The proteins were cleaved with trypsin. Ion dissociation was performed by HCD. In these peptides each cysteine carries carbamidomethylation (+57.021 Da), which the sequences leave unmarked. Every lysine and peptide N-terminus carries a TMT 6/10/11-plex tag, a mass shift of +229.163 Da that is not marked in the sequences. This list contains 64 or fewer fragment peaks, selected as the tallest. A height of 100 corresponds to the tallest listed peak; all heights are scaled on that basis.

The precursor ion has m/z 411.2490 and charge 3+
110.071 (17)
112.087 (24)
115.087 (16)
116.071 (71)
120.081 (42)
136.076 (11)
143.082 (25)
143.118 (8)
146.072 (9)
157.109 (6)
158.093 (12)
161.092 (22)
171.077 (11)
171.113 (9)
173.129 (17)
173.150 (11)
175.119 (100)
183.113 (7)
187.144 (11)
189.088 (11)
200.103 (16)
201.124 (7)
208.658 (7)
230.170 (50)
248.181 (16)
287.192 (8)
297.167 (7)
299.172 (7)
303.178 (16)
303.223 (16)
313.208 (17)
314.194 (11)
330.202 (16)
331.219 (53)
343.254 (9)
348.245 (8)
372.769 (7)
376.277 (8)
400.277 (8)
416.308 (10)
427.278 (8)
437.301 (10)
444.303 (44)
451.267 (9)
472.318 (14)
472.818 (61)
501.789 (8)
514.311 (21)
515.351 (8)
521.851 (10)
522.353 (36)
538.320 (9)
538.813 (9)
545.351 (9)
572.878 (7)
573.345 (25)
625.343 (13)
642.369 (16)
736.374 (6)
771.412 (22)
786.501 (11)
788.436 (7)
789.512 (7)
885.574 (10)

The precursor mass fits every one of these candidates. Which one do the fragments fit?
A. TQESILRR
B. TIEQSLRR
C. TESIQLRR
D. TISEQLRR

Answer: B
Per candidate, the matched b and y ions number 5 for A, 7 for B, 5 for C and 5 for D.

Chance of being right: 99%
Ion assignments:
* 175.119 = y1
* 330.202 = y5(2+)
* 451.267 = y7(2+)
* 331.219 = b1
* 444.303 = b2
* 573.345 = b3
* 788.436 = b5
* 157.109 = y1-H2O
* 158.093 = y1-NH3
* 313.208 = y2-H2O
* 314.194 = y2-NH3
* 427.278 = y3-NH3
* 514.311 = y4-NH3
* 642.369 = y5-NH3
* 771.412 = b5-NH3
* 303.223 = a1
* 416.308 = a2
* 545.351 = a3
* 112.087 = imm(R-NH3)
* 230.170 = cleaved tag